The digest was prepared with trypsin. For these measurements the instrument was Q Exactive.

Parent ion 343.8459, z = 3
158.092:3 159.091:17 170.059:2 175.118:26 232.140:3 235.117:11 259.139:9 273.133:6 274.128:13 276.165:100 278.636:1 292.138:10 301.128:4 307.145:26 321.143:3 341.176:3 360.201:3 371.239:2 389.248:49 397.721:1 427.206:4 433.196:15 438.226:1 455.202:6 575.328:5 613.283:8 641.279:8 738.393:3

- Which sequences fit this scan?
  1) GPHYWITR, 99%

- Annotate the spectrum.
  m/z 175.118: y1
m/z 276.165: y2
m/z 389.248: y3
m/z 575.328: y4
m/z 738.393: y5
m/z 438.226: y6++
m/z 292.138: b3
m/z 455.202: b4
m/z 641.279: b5
m/z 321.143: b5++
m/z 158.092: y1-NH3
m/z 259.139: y2-NH3
m/z 371.239: y3-H2O
m/z 274.128: b3-H2O
m/z 427.206: a4
m/z 613.283: a5
m/z 235.117: internal-PH
m/z 273.133: internal-HY-CO
m/z 301.128: internal-HY
m/z 159.091: W immonium

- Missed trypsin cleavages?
  No.

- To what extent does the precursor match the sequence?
  From the calculated m/z, 343.8470, an error of -3.2 ppm follows.

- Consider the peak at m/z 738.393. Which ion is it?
  m/z 738.393 is due to y5, that is, the last 5 residues (YWITR), charge 1+.